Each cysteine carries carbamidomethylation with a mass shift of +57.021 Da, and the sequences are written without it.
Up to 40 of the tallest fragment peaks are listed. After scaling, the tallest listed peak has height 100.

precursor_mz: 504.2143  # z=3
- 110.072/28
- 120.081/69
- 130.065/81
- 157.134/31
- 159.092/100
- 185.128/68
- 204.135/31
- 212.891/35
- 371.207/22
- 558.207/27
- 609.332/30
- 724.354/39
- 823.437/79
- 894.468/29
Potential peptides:
1. HM[Oxidation]GTDWSFDVDGK | 60%
2. another sequence or form | 40%
Measured neutral mass: 1509.621 Da
Peak annotations: 159.092 W immonium | 120.081 F immonium | 204.135 y2 | 110.072 H immonium | 558.207 b5

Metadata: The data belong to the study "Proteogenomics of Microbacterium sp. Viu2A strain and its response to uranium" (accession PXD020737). Taxon: Microbacterium sp. Sample conditions: strain: Viu2A. Proteolysis was carried out with trypsin. Mass spectrometer used: Q Exactive HF.